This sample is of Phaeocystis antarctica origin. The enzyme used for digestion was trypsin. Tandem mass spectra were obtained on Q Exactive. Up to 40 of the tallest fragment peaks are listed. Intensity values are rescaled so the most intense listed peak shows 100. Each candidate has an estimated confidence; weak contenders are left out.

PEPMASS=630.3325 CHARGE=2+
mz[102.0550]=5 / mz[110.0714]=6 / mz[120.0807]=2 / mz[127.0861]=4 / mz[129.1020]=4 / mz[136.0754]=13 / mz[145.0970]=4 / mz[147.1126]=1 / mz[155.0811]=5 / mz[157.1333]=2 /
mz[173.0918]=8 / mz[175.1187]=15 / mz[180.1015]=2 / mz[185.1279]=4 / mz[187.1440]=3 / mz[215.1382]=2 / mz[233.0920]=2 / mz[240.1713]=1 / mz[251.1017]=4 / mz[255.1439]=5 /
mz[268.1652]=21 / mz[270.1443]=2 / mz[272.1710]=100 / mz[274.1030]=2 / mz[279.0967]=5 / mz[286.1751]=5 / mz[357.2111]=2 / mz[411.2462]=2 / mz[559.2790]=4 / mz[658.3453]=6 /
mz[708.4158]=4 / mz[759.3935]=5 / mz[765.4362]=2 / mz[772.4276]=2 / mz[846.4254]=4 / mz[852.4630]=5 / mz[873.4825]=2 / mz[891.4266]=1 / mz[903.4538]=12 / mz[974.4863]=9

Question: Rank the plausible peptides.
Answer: ATLAGSTVTADPR
Chance of being right: 99%

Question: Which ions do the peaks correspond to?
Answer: 272.1710: y2 | 268.1652: b3-H2O | 175.1187: y1 | 903.4538: y9 | 974.4863: y10 | 173.0918: b2 | 658.3453: y6 | 759.3935: y7 | 255.1439: y2-NH3 | 155.0811: b2-H2O | 286.1751: b3 | 185.1279: int LA | 145.0970: a2 | 846.4254: y8 | 559.2790: y5 | 187.1440: int TL-CO | 157.1333: int LA-CO | 215.1382: int TL | 357.2111: b4